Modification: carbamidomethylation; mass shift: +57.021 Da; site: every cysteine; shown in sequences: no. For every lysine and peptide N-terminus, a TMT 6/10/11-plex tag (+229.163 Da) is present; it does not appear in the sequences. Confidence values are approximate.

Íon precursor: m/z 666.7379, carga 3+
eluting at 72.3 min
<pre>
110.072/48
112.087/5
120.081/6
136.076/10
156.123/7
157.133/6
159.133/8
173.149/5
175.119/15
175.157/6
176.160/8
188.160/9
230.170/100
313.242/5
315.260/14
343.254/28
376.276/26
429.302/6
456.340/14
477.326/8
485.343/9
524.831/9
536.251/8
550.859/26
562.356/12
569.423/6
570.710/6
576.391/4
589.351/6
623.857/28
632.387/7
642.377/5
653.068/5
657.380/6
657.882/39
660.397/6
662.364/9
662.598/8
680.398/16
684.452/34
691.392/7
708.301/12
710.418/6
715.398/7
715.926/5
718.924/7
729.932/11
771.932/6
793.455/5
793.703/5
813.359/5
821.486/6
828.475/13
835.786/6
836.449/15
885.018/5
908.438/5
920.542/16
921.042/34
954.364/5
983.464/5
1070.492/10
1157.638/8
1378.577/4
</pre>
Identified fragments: 110.072 (imm(H)), 230.170 (whole tag), 315.260 (a(1)+), 343.254 (b(1)+), 376.276 (y(1)+), 456.340 (b(2)+), 524.831 (y(4)++), 562.356 (y(2)+), 569.423 (b(3)+), 589.351 (y(5)++), 657.882 (y(6)++), 684.452 (b(4)+), 691.392 (y(3)+), 710.418 (b(8)-NH3++), 715.398 (y(7)++), 718.924 (b(8)++), 771.932 (y(8)++), 828.475 (y(9)++)
Suggested sequence: IILDHEKEWK (prob. 99%)
Modified residues: only the fixed ones | Chemical formula: C85[13C]12H155N18[15N]3O23 | Backbone bonds with an ion: 9 of 9 | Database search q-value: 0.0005 | Protein: Arginine--tRNA ligase, cytoplasmic (Rars1, Q9D0I9) | Protein positions: 564-573 | Organism: Mus musculus | Residues the ladder does not order: none

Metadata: Material from Mus musculus was analysed. The study asks how loss of the tRNA-modifying Elongator subunit Elp3 changes the proteome of mouse bone marrow myeloid progenitors. Three pooled control (Elp3fl/fl) and three Elp3-deficient (Elp3fl/fl vav-iCre) samples were labelled with TMT 6-plex, combined and analysed together. Experimental condition: material: bone marrow myeloid progenitor cells (Lineage- Sca1- Kit+); genotypes mixed: control (Elp3 floxed) and Elp3-deficient (Elp3 floxed vav-iCre), 3 each. Digested with trypsin. Spectra were acquired on Q Exactive.